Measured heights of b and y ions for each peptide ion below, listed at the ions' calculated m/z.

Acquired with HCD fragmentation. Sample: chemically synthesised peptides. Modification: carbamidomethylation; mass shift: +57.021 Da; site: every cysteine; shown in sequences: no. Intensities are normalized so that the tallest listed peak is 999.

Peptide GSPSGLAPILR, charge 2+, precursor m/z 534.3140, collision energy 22
> 329.1456 20 <b4>
> 386.1670 10 <b5>
> 462.2873 999 <y9(2+)>
> 498.3398 70 <y4>
> 499.2511 30 <b6>
> 569.3770 70 <y5>
> 570.2882 20 <b7>
> 682.4610 20 <y6>
> 739.4825 40 <y7>
> 826.5145 20 <y8>

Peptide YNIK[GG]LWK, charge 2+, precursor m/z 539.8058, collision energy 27
> 147.1128 999 <y1>
> 278.1135 689 <b2>
> 333.1921 270 <y2>
> 391.1976 90 <b3>
> 446.2762 270 <y3>
> 458.2742 70 <y6(2+)>
> 633.3355 70 <b4>
> 688.4141 669 <y4>
> 746.4196 90 <b5>
> 801.4981 649 <y5>
> 915.5411 380 <y6>
> 932.4988 330 <b6>

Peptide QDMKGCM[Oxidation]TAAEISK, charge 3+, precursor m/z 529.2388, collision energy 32
> 147.1128 310 <y1>
> 234.1448 709 <y2>
> 244.0928 80 <b2>
> 274.1579 10 <y5(2+)>
> 309.6765 20 <y6(2+)>
> 347.2289 340 <y3>
> 360.2003 20 <y7(2+)>
> 433.7180 20 <y8(2+)>
> 434.1615 10 <b7(2+)>
> 476.2715 250 <y4>
> 513.7333 30 <y9(2+)>
> 520.2039 10 <b9(2+)>
> 542.2441 20 <y10(2+)>
> 547.3086 999 <y5>
> 560.2497 130 <b5>
> 606.2916 190 <y11(2+)>
> 618.3457 639 <y6>
> 620.2438 10 <b11(2+)>
> 671.8118 240 <y12(2+)>
> 719.3934 400 <y7>
> 720.2803 50 <b6>
> 729.3253 200 <y13(2+)>
> 866.4288 50 <y8>
> 1026.4595 20 <y9>
> 1083.4810 90 <y10>

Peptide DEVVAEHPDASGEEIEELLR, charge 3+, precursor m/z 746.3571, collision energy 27
> 175.1190 130 <y1>
> 245.0768 919 <b2>
> 288.2030 90 <y2>
> 344.1452 370 <b3>
> 401.2871 50 <y3>
> 443.2137 100 <b4>
> 514.2507 30 <b5>
> 530.3297 150 <y4>
> 575.7542 30 <b11(2+)>
> 659.3723 380 <y5>
> 729.3596 70 <y13(2+)>
> 772.4564 200 <y6>
> 789.8495 30 <b15(2+)>
> 797.8890 90 <y14(2+)>
> 862.4103 80 <y15(2+)>
> 897.9288 519 <y16(2+)>
> 901.4989 100 <y7>
> 947.4631 999 <y17(2+)>
> 996.9973 509 <y18(2+)>
> 1087.5630 80 <y9>
> 1150.5011 100 <b11>
> 1336.5652 30 <b13>
> 1457.7118 150 <y13>
> 1465.6078 80 <b14>